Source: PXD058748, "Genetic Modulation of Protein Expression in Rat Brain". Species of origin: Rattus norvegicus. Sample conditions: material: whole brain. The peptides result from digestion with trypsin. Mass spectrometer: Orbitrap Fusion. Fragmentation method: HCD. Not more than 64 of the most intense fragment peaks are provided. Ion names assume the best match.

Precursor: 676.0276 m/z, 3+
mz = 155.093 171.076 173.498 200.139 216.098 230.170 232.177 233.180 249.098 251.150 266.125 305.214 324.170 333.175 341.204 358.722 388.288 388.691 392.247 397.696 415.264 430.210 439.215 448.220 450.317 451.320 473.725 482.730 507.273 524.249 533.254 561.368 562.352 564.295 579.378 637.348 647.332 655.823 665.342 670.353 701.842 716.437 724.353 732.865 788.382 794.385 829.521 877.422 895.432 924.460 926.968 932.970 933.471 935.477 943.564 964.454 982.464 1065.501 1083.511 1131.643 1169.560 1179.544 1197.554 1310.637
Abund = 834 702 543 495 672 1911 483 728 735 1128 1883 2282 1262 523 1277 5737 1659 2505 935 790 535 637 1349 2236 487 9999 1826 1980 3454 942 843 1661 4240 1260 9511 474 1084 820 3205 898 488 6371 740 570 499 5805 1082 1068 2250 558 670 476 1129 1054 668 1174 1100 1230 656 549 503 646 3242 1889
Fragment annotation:
451.320 y1
579.378 y2
716.437 y3
358.722 y3^2
829.521 y4
415.264 y4^2
943.564 y5
1131.643 y7
392.247 b1
507.273 b2
564.295 b3
665.342 b4
794.385 b5
895.432 b6
982.464 b7
1083.511 b8
1197.554 b9
1310.637 b10
724.353 b11^2
788.382 b12^2
561.368 y2-18
562.352 y2-17
647.332 b4-18
877.422 b6-18
964.454 b7-18
1065.501 b8-18
1179.544 b9-18
637.348 a4
1169.560 a9
670.353 precursor-17^3
216.098 internal TN
251.150 internal LH
266.125 internal HQ
305.214 whole tag
Top hit: [TMTpro]-SDGTETSTNLHQK[TMTpro], probability 0.99
PTMs: a TMTpro tag on the N-terminus and a TMTpro tag on K13; Theoretical neutral mass: 2025.0624 Da; Intensity explained: 72%; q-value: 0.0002; From protein: Prolyl endopeptidase (Prep, O70196); Residues: 197-209; Protein's organism: Rattus norvegicus; Observed mass: 2025.061 Da; Residues whose order the peaks leave open: none